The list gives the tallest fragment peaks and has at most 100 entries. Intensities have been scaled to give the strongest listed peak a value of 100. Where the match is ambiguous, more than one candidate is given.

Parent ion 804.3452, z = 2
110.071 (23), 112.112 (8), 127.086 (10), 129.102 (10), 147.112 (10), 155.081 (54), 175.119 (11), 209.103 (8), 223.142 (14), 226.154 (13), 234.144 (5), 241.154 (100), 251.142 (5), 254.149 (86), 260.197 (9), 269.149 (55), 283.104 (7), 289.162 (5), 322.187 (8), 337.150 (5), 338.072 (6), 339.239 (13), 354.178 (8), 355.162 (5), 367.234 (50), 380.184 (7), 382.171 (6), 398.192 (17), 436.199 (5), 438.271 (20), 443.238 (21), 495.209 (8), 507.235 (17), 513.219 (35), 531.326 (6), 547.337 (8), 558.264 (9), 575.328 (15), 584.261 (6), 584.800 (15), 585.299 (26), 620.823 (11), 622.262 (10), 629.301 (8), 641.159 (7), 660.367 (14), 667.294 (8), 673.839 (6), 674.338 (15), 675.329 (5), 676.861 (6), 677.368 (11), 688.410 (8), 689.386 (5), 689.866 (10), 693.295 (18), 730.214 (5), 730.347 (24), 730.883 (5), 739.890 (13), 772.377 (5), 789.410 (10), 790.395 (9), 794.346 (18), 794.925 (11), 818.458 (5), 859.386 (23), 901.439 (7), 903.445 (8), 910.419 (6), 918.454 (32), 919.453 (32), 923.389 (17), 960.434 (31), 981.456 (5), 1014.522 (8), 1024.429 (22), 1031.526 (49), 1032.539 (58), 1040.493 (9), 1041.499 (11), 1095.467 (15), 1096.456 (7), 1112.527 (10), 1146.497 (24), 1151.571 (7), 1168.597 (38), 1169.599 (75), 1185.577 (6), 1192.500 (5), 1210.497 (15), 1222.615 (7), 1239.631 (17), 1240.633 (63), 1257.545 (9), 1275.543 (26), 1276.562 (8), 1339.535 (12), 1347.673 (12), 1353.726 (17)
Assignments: 175.119 y1 | 241.154 a2 | 251.142 b2-18 | 269.149 b2 | 289.162 y2 | 380.184 b3-18 | 398.192 b3 | 436.199 y3 | 443.238 y4-64 | 495.209 b4-18 | 507.235 y4 | 513.219 b4 | 558.264 y5-64 | 584.261 b5 | 622.262 y5 | 629.301 y6-64 | 667.294 b6-18 | 693.295 y6 | 730.347 y7-64 | 794.346 y7 | 859.386 y8-64 | 923.389 y8 | 960.434 y9-64 | 1024.429 y9 | 1095.467 y10 | 1146.497 y11-64 | 1192.500 y11-18 | 1210.497 y11 | 1275.543 y12-64 | 1339.535 y12
Best hit: [Delta:H(2)C(2)]-ELEDATETADAM[Oxidation]NR 80%

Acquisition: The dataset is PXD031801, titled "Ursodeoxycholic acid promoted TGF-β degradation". The biological source of the sample is Mus musculus. Peptides were generated by digestion with trypsin. Spectra were acquired by HCD fragmentation; the instrument was Orbitrap Fusion Lumos.